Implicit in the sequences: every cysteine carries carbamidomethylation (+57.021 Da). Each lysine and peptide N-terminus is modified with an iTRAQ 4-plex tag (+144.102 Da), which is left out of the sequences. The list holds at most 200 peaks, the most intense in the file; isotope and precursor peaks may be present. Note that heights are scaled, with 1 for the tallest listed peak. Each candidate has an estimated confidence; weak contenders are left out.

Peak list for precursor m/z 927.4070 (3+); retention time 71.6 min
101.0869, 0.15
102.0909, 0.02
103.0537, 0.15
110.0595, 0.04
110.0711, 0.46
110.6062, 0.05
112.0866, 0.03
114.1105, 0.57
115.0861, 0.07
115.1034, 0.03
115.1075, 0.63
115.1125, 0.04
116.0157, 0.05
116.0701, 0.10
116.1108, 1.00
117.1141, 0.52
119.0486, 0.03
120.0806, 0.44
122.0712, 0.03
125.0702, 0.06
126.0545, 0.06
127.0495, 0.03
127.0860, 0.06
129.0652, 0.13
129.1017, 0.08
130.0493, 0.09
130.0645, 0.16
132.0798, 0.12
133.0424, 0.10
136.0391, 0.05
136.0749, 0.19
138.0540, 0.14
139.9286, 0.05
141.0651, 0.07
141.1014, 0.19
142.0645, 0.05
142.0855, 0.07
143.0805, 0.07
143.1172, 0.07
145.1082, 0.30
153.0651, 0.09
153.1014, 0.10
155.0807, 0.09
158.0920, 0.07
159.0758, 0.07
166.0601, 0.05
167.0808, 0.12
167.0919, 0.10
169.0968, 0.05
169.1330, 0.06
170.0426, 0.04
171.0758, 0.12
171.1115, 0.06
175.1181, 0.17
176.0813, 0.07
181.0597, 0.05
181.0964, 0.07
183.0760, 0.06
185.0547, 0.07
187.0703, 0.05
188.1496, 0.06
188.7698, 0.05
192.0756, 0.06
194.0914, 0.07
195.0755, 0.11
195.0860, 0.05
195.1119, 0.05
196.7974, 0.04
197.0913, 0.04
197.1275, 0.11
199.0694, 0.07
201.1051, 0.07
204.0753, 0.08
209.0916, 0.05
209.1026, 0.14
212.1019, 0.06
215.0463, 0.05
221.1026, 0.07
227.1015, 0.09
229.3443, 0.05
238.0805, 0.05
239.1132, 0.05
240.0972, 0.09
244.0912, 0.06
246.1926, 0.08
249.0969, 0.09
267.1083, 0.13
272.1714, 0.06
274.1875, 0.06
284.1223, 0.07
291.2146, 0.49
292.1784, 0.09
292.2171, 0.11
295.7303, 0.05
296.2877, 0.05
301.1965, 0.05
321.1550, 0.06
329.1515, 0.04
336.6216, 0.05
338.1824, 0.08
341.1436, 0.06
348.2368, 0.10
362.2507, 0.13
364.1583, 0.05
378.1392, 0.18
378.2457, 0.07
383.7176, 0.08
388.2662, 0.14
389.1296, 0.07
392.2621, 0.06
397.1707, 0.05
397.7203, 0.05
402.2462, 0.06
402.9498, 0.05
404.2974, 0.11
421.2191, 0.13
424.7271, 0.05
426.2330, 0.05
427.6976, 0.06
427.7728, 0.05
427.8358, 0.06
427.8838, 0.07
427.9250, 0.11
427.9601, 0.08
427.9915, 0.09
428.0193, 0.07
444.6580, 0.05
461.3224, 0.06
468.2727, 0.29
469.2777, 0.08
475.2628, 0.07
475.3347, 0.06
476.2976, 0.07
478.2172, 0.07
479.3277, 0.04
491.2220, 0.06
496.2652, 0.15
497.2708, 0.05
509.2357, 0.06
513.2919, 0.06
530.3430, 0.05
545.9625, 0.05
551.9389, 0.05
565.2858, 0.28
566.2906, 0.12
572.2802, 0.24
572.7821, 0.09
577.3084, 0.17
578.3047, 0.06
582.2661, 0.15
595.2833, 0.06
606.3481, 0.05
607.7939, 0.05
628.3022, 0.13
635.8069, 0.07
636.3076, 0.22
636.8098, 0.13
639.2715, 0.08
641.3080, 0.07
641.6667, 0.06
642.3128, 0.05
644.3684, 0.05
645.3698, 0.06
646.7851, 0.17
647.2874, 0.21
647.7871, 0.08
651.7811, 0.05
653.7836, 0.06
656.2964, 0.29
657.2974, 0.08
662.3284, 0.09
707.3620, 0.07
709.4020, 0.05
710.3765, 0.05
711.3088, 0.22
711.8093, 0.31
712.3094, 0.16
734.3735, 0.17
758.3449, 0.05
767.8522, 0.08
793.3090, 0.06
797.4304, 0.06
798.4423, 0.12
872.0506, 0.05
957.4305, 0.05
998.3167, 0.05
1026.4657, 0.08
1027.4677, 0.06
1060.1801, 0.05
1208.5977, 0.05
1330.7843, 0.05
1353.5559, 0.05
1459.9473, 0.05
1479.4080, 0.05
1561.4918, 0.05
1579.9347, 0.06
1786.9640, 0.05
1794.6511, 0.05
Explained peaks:
- y1, 175.1181
- y2, 338.1824
- y5, 641.3080
- y5²⁺, 321.1550
- b1, 292.1784
- b3, 496.2652
- b4, 656.2964
- b8, 1026.4657
- b9²⁺, 582.2661
- b10²⁺, 646.7851
- b11²⁺, 711.3088
- b12²⁺, 767.8522
- y1-NH3, 158.0920
- y3-CH4SO, 421.2191
- y5-CH4SO, 577.3084
- a3, 468.2727
- a4, 628.3022
- int CPM, 389.1296
- int HEEI, 509.2357
- imm. H, 110.0711
- imm. R-NH3, 112.0866
- imm. F, 120.0806
- imm. C(cam), 133.0424
- imm. Y, 136.0749
- cleaved tag, 145.1082
- reporter, 114.1105
- reporter, 115.1034
- reporter, 115.1075
- reporter, 115.1125
- reporter, 116.1108
- reporter, 117.1141
- a3 13C, 469.2777
- b3 13C, 497.2708
- y5 13C, 642.3128
- b10²⁺ 13C, 647.2874
- b10²⁺ 13C2, 647.7871
- b4 13C, 657.2974
- b11²⁺ 13C, 711.8093
- b11²⁺ 13C2, 712.3094
- b8 13C, 1027.4677
Ranking: {"FGFCPMAAHEEICTTNEGVM[Oxidation]YR": "very high"}
Modified residues: oxidation on M20
Elemental formula: C116[13C]3H178N31[15N]O37S4
Monoisotopic mass: 2779.1984 Da
Protein match: Fibronectin (FN1, P02751)
Protein positions: 458-479
Order not fixed by the main ion series: G2-F3, P5-A8, C13-E17, G18-M20

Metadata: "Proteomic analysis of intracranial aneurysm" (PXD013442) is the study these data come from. The sample was prepared from Homo sapiens. Recorded for this sample: material: brain vessel tissue; groups in itraq mix: control and three intracranial aneurysm subgroups (pooled). Proteins were cut into peptides with trypsin. Recorded with HCD fragmentation (instrument: LTQ Orbitrap).